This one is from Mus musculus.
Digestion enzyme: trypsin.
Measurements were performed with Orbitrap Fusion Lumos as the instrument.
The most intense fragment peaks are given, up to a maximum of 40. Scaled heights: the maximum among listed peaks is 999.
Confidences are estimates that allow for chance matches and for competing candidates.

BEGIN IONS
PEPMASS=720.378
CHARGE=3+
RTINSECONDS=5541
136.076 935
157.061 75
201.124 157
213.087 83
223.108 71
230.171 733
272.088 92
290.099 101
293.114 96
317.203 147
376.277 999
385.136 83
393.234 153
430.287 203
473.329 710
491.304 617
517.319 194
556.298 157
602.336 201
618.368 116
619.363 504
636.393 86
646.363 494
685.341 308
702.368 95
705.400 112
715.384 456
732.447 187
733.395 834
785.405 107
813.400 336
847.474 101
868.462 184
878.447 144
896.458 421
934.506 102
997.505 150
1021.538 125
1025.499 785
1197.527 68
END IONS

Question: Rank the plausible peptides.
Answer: (tmt)-SLSESYELSSDLQDK(tmt) (very high, 99%)

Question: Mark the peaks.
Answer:
immonium Y	136.076
LS internal	201.124
tag ion	230.171
SSD-H2O internal	272.088
SSD internal	290.099
YE internal	293.114
b1	317.203
y1	376.277
b2	430.287
y2	491.304
b3	517.319
y3-NH3	602.336
a4	618.368
y3	619.363
b4	646.363
a5	705.400
b5-H2O	715.384
y4	732.447
b5	733.395
y12-NH3²⁺	813.400
y5	847.474
a6	868.462
b6-H2O	878.447
b6	896.458
y6	934.506
a7	997.505
y7	1021.538
b7	1025.499

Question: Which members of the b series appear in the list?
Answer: b1, b2, b3, b4, b5, b6 and b7.

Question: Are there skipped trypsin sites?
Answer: There are none.

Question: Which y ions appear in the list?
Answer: y1, y2, y3, y4, y5, y6 and y7.